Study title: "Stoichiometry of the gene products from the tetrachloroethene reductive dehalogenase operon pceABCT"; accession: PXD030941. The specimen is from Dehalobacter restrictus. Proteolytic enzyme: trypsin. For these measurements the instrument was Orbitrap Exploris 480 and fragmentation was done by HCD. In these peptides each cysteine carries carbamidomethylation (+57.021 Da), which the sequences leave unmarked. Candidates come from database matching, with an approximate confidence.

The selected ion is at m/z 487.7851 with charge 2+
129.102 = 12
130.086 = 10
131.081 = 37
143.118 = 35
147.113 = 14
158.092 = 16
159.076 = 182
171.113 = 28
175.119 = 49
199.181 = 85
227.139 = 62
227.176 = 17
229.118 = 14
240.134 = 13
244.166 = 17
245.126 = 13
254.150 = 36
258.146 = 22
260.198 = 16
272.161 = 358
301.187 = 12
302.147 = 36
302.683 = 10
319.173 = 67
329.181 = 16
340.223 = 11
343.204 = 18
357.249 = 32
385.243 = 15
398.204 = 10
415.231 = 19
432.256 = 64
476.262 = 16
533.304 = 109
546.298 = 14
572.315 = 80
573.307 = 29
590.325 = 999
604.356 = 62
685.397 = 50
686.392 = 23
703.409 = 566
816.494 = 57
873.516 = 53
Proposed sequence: TGLIGTLGSR
Probability correct: 0.99
Mods: none
Formula: C41H75N13O14
Calculated monoisotopic mass: 973.5556 Da
Intensity explained: 91%
Peaks accounted for: 175.119 [y1], 319.173 [y3], 432.256 [y4], 533.304 [y5], 590.325 [y6], 703.409 [y7], 816.494 [y8], 873.516 [y9], 159.076 [b2], 272.161 [b3], 385.243 [b4], 158.092 [y1-17], 245.126 [y2-17], 302.147 [y3-17], 415.231 [y4-17], 572.315 [y6-18], 685.397 [y7-18], 343.204 [y7-18^2], 254.150 [b3-18], 131.081 [a2], 244.166 [a3], 357.249 [a4], 143.118 [internal GL-28], 171.113 [internal GL], 199.181 [internal LI-28], 227.176 [internal LI], 240.134 [internal LGS-18], 258.146 [internal LGS], 329.181 [internal GTLG]